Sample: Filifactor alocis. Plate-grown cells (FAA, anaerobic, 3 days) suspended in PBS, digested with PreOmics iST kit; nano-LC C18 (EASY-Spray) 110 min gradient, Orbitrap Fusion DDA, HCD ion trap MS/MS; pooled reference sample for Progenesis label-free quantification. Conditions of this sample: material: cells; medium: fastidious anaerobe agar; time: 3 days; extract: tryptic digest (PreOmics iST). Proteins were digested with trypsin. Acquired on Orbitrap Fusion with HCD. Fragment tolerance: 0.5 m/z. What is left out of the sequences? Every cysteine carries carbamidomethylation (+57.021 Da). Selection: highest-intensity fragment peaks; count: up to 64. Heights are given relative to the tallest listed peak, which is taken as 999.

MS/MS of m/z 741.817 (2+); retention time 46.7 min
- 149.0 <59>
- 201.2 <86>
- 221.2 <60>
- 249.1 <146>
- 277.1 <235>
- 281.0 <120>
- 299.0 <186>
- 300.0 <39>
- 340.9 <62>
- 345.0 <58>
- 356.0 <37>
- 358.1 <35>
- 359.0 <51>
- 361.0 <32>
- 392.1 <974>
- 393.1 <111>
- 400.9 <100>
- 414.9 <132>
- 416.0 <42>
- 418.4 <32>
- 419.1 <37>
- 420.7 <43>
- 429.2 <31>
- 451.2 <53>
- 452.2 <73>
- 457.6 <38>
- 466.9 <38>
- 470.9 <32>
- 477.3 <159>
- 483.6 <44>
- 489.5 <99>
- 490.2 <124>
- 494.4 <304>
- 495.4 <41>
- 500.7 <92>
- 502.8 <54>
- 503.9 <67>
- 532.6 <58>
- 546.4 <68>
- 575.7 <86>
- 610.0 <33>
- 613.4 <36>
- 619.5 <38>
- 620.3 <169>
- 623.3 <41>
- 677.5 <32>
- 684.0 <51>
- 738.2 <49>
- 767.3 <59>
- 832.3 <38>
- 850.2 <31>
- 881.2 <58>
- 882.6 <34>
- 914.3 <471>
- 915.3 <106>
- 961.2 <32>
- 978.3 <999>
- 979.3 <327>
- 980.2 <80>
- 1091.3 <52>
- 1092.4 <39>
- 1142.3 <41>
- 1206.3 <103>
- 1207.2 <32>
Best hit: FEDIPNM(+15.99)PCSEK
Confidence: 99%
PTMs: oxidation on M7
Calculated mass: 1481.6167 Da
Explained intensity: 50%
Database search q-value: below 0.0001
Protein: DUF4153 domain-containing protein (HMPREF0389_01464, D6GTM6)
Position in protein: 429-440
Neutral mass: 1481.619 Da
Explained peaks: 620.3 (y5), 767.3 (y6), 881.2 (y7), 978.3 (y8), 490.2 (y8(2+)), 546.4 (y9(2+)), 1206.3 (y10), 277.1 (b2), 392.1 (b3), 249.1 (a2), 477.3 (a4), 393.1 (b3 M+1), 979.3 (y8 M+1), 1207.2 (y10 M+1)